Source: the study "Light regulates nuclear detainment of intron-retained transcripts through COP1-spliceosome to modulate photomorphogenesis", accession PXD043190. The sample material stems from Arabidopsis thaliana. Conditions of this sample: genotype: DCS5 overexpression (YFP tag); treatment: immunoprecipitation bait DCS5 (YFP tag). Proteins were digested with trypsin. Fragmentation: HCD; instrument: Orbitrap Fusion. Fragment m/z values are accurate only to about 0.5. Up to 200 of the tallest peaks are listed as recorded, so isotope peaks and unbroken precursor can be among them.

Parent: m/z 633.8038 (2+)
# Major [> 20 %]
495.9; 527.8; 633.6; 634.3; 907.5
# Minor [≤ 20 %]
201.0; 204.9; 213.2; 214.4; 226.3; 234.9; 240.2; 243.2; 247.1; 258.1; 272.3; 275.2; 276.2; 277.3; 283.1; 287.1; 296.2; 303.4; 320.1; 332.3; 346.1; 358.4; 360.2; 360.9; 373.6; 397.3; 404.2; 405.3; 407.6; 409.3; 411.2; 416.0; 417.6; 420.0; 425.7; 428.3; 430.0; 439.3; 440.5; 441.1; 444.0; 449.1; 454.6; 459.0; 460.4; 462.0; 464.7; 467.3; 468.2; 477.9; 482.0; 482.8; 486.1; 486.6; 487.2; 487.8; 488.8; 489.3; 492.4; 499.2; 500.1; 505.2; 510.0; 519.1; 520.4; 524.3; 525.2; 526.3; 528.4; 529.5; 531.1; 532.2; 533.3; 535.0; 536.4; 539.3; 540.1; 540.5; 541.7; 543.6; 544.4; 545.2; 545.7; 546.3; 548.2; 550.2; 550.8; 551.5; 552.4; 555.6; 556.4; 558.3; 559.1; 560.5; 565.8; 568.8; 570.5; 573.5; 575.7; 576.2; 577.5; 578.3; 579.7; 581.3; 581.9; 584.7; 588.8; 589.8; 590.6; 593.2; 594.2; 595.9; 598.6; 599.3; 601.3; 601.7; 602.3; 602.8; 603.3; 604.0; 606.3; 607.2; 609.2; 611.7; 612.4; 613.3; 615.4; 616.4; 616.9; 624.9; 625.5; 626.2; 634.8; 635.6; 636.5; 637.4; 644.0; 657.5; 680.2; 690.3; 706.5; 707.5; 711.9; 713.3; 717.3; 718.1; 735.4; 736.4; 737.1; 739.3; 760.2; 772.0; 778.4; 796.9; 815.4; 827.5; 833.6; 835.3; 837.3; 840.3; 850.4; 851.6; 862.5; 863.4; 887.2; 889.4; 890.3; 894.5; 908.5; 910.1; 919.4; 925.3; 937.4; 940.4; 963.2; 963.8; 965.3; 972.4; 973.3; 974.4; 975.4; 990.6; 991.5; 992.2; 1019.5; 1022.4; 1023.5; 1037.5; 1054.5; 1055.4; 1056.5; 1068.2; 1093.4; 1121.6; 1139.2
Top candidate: LVM(ox)GDESDKTR
Estimated confidence: secure
PTMs: oxidation on M3; Molecular formula: C50H87N15O21S; Mass error: +0.7 ppm; Share of listed intensity explained: 29%; Neutral mass: 1265.593 Da; Cleavage: one end was not made by the enzyme; Stretches of unproven order: S7-D8, T10-R11
Peak annotations: 276.2: y2 | 404.2: y3 | 606.3: y5 | 735.4: y6 | 850.4: y7 | 907.5: y8 | 1054.5: y9 | 527.8: y9++ | 577.5: y10++ | 213.2: b2 | 360.2: b3 | 532.2: b5 | 991.5: b9 | 717.3: y6-H2O | 889.4: y8-H2O | 1037.5: y9-NH3 | 405.3: y3 13C | 607.2: y5 13C | 736.4: y6 13C | 890.3: y8-H2O 13C | 908.5: y8 13C | 1055.4: y9 13C